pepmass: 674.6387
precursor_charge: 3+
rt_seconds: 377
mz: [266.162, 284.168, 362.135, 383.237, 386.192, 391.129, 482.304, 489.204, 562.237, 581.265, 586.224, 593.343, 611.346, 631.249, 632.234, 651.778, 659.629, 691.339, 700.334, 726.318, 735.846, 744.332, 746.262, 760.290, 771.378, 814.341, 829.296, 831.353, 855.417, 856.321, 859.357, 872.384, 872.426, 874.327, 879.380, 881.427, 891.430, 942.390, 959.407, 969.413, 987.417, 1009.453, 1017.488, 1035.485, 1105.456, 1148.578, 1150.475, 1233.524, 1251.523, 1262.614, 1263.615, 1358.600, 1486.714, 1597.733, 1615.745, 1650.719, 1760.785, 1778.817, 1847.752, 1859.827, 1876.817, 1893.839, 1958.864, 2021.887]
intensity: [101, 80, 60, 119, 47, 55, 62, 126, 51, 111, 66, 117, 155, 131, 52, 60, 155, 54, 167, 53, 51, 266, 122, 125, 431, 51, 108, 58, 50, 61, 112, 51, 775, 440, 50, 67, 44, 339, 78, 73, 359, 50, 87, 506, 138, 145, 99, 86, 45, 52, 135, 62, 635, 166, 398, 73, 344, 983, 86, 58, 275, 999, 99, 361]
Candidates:
#1 (cam)-ADYESHNLYTC(cam)EVVHK (75%)
#2 AD(cam)YESHNLYTC(cam)EVVHK (5%)
Neutral mass: 2020.894 Da
Labelled peaks (best match):
284.168,y2
383.237,y3
482.304,y4
611.346,y5
771.378,y6
386.192,y6^2
872.426,y7
1035.485,y8
1148.578,y9
1262.614,y10
700.334,y11^2
1486.714,y12
1615.745,y13
1778.817,y14
1893.839,y15
760.290,b6
874.327,b7
987.417,b8
1150.475,b9
1251.523,b10
266.162,y2-18
593.343,y5-18
1017.488,y8-18
691.339,y11-18^2
1597.733,y13-18
1760.785,y14-18
1876.817,y15-17
856.321,b7-18
969.413,b8-18
1233.524,b10-18
2021.887,prec
391.129,internal-TC(cam)E

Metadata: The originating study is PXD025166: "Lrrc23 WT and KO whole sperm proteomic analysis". The sample comes from Mus musculus. Sample conditions: material: sperm; genotype: Lrrc23 knockout; extract: urea lysate, trypsin digest. Protein cleavage by trypsin. The instrument used was timsTOF Pro.